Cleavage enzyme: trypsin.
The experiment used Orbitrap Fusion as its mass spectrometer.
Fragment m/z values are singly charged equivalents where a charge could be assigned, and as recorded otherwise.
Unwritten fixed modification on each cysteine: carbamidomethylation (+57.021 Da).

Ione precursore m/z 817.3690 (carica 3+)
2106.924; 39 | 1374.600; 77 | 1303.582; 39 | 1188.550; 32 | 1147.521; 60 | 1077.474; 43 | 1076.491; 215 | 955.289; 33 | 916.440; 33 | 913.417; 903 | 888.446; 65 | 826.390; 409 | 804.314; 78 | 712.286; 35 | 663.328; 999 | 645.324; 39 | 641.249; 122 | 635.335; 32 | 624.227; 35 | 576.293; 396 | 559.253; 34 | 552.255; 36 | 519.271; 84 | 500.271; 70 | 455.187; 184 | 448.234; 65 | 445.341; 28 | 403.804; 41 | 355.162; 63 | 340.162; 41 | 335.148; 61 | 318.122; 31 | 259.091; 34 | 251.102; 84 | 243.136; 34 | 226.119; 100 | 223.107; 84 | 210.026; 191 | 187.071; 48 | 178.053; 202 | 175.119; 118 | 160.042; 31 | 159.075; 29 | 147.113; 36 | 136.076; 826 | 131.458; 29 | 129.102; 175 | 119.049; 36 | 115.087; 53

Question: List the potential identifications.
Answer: KLEEYPQNDADAYSYSGALCR
Estimated probability: 0.99

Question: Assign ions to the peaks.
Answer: 175.12: y1, 335.15: y2, 448.23: y3, 519.27: y4, 576.29: y5, 826.39: y7, 913.42: y8, 1076.49: y9, 1147.52: y10, 500.27: b4, 663.33: b5, 888.45: b7, 559.25: b9(2+), 1188.55: b10, 1303.58: b11, 1374.60: b12, 318.12: y2-NH3, 645.32: b5-H2O, 159.08: int. DA-CO, 187.07: int. DA, 223.11: int. YS-CO, 226.12: int. PQ, 243.14: int. LE, 251.10: int. YS, 259.09: int. EE, 340.16: int. PQN, 455.19: int. PQND, 641.25: int. PQNDAD, 136.08: Imm-Y